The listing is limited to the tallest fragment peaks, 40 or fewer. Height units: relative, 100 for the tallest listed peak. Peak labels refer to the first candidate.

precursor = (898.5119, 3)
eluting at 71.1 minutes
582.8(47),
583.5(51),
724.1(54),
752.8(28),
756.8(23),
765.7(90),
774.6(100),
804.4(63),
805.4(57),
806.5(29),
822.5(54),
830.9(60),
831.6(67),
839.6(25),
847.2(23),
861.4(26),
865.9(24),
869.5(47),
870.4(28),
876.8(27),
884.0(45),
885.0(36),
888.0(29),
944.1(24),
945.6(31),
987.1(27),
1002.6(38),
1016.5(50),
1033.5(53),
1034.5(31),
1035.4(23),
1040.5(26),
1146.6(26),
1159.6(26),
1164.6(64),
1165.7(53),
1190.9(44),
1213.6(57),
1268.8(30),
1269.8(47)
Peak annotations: 582.8 = b6++; 724.1 = b9++; 765.7 = y11++; 774.6 = b10++; 804.4 = y4; 830.9 = b11++; 847.2 = y12++; 1033.5 = y6; 1034.5 = y6 M+1; 1146.6 = y7; 1159.6 = b16++ or y16++; 1164.6 = b6; 1165.7 = b6 M+1
Candidate: [+229.1629]-FAK[+229.1629]PVYPGQTLQTE[-18.0106]MWK[+229.1629] (70%); [+229.1629]-FAK[+229.1629]PVYPGQTLQT[-18.0106]EMWK[+229.1629] (10%); none of these (20%)
The doubt is over which residue is modified.
Protein match: Peroxisomal multifunctional enzyme type 2 (Hsd17b4, P51660)
Organism: Mus musculus

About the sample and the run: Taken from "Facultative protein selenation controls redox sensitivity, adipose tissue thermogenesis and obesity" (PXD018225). Sample source (organism): Mus musculus. enzyme=trypsin. Fragment spectra were generated by CID and measured on LTQ Orbitrap Velos. Fragments were measured at unit resolution, so match them within 0.5 m/z.